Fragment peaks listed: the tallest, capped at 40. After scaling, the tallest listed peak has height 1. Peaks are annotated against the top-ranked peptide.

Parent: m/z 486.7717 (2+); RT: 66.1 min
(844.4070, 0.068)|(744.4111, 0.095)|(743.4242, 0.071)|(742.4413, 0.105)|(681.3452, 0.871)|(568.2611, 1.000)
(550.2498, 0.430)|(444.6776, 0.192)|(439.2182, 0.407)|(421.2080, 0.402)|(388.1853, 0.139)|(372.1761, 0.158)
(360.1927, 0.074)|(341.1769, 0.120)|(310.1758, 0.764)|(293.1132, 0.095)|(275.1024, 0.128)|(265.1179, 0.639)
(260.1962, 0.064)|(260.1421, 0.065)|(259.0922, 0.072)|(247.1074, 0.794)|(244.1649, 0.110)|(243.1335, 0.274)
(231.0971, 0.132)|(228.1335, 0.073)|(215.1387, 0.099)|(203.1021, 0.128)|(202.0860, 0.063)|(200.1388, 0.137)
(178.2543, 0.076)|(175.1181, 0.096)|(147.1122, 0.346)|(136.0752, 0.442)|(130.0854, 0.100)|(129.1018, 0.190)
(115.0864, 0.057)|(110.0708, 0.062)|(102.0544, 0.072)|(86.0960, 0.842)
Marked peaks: 86.0960 -> imm. L/I; 102.0544 -> imm. E; 129.1018 -> y1-H2O; 130.0854 -> y1-NH3; 147.1122 -> y1; 203.1021 -> a2; 231.0971 -> b2; 244.1649 -> y2; 742.4413 -> y7
Top candidate: TESIANIPK 90%
Calculated monoisotopic mass: 971.5288 Da | Bond coverage: 3 of 8 | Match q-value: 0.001 | Residues whose order the peaks leave open: T1-E2, S3-I7

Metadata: Yeast (Saccharomyces cerevisiae) strains expressing HA-tagged Tom40 or a Tom40-18 variant were compared with a pdr5-deletion strain carrying the empty p426-ADH vector, four replicates each. The design likely probes proteins associated with the mitochondrial outer membrane translocase Tom40. Sample conditions: organism: Saccharomyces cerevisiae. The proteins were cleaved with trypsin. Fragment ions were generated by HCD.